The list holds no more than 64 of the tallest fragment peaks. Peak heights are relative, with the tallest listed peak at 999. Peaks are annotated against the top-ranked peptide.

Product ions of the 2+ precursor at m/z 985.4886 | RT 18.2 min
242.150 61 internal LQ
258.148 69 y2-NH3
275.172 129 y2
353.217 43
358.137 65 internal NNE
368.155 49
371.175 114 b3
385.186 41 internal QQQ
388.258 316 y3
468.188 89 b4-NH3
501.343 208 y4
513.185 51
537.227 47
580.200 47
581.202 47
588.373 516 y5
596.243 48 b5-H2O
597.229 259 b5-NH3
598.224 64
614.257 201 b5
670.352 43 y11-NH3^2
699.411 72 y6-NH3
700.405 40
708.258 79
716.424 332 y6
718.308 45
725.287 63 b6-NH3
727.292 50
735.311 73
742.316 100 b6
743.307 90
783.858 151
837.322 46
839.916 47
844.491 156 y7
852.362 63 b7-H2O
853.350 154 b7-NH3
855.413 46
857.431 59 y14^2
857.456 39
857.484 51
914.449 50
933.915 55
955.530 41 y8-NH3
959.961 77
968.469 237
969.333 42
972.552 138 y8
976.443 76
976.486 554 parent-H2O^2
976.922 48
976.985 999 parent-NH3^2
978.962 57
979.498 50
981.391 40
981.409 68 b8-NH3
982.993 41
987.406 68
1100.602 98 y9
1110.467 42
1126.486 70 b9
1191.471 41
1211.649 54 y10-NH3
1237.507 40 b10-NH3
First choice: QQNNEQQQQQQSLLQK (confidence 0.99)
Formula: C79H132N28O31
Matched intensity: 72%
Observed mass: 1968.963 Da
Residues the ladder does not order: N4-E5, Q15-K16

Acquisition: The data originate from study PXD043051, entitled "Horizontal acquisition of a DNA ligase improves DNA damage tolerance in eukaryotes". The sample was prepared from Adineta vaga. Experimental condition: material: whole animal soluble protein extract. Enzymatic digestion was performed using trypsin. The peptides were measured on timsTOF Pro.